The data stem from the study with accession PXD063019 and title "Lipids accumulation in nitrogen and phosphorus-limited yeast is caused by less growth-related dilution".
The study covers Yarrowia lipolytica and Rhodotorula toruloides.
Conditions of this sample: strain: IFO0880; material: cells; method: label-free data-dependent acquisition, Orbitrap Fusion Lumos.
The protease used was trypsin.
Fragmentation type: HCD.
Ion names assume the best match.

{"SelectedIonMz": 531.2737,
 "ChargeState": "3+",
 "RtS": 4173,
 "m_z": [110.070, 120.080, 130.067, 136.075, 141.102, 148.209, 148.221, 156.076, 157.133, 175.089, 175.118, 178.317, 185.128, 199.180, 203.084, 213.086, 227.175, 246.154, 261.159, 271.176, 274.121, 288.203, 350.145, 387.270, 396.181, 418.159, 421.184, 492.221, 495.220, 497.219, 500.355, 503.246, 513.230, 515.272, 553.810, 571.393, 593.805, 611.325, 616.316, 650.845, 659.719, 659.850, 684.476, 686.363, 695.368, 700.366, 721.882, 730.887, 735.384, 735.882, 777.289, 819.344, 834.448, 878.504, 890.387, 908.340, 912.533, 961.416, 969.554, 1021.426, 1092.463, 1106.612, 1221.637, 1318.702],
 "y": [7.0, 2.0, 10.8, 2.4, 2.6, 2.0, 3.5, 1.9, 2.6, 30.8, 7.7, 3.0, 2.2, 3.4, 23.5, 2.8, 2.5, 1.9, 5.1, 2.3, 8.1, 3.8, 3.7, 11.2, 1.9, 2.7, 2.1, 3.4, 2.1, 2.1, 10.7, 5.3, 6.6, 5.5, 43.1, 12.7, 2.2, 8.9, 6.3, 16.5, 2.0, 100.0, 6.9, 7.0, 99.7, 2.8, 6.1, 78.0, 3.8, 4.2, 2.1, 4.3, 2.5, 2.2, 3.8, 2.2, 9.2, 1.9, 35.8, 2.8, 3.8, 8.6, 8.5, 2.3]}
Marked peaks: 659.850 -> y11²⁺, 695.368 -> y12²⁺, 730.887 -> y13²⁺, 553.810 -> y9²⁺, 969.554 -> y8, 175.089 -> a2, 203.084 -> b2, 650.845 -> y11-H2O²⁺, 571.393 -> y5, 387.270 -> y3, 500.355 -> y4, 912.533 -> y7, 611.325 -> y10²⁺, 1106.612 -> y9, 1221.637 -> y10, 274.121 -> b3, 175.118 -> y1, 686.363 -> y12-H2O²⁺, 110.070 -> immonium H, 684.476 -> y6, 721.882 -> y13-H2O²⁺, 1092.463 -> b10, 288.203 -> y2, 350.145 -> internal-PDH, 213.086 -> internal-PD, 1021.426 -> b9, 157.133 -> internal-LA-CO, 271.176 -> y2-NH3, 1318.702 -> y11, 185.128 -> internal-LA, 908.340 -> b8, 421.184 -> internal-APDH
Call: MAAPDHGC(nem)LAIVLR
How sure: 99%
Alternative assignments: none found
Mods: N-ethylmaleimide on C8
Formula: C69H114N20O19S2
Monoisotopic mass: 1590.8011 Da
Mass error: -1.1 ppm
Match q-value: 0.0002
Precursor neutral mass: 1590.799 Da
Order taken from the database: none